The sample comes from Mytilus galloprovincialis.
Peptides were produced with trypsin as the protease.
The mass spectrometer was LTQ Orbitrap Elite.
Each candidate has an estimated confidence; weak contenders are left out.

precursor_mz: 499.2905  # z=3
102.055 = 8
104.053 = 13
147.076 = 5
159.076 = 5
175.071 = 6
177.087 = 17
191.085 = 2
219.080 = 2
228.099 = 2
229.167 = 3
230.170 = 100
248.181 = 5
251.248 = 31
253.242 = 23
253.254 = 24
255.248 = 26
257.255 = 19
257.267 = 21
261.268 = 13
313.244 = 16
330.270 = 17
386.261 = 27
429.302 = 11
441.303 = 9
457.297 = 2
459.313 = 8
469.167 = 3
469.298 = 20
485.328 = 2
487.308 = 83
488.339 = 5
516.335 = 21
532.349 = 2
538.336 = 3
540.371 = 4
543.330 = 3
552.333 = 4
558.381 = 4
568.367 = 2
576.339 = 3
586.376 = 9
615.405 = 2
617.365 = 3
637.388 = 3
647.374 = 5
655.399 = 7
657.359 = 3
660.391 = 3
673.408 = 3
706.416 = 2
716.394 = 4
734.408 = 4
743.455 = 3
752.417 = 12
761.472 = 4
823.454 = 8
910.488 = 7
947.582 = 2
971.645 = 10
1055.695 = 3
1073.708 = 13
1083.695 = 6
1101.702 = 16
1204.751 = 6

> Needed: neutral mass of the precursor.
Mass (neutral) 1494.850 Da, computed as (m/z − 1.00728) × 3.

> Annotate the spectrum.
  177.087 y2
  752.417 y5
  823.454 y6
  910.488 y7
  487.308 b2
  586.376 b3
  673.408 b4
  1101.702 b6
  660.391 b8^2
  159.076 y2-18
  734.408 y5-18
  469.298 b2-18
  568.367 b3-18
  655.399 b4-18
  1083.695 b6-18
  102.055 a1
  459.313 a2
  558.381 a3
  1073.708 a6
  516.335 int. SAK[TMT6plex]
  576.339 int. K[TMT6plex]MS
  615.405 int. K[TMT6plex]VSA
  647.374 int. SAK[TMT6plex]M
  104.053 imm M
  230.170 whole tag

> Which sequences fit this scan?
* EK[TMT6plex]VSAK[TMT6plex]MSSA - 0.99

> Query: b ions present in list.
b2, b3, b4, b6 and b8.

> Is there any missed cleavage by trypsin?
2 (after K2 and K6).

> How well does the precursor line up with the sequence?
Calc. m/z 499.2900, error +1.0 ppm.